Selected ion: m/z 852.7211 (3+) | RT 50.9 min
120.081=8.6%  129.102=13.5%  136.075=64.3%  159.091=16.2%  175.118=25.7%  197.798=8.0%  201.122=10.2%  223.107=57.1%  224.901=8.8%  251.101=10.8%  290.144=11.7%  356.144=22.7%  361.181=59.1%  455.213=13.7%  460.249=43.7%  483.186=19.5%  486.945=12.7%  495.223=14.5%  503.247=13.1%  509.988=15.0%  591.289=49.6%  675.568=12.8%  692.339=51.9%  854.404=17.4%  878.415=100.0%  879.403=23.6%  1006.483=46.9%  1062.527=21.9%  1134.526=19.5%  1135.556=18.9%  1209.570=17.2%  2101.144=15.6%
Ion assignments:
878.415 → y7
136.075 → immonium Y
361.181 → y3
223.107 → a2
692.339 → y6
591.289 → y5
460.249 → y4
175.118 → y1
483.186 → b4-H2O
1134.526 → y9
159.091 → immonium W
495.223 → y8-NH3²⁺
290.144 → y2
251.101 → b2
Best candidate: SYSYYVEVSTNQQQWTMVADR via the M+1 peak
Confidence: good
Alternatives: n/a
Molecular formula: C112H163N29O38S; Monoisotopic mass: 2554.1435 Da; Observed mass: 2555.141 Da (M+1 peak); Residues the ladder does not order: S1-Y2, S3-Q12

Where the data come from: Taxon: Homo sapiens. Enzyme: trypsin. Fragmentation was carried out by HCD.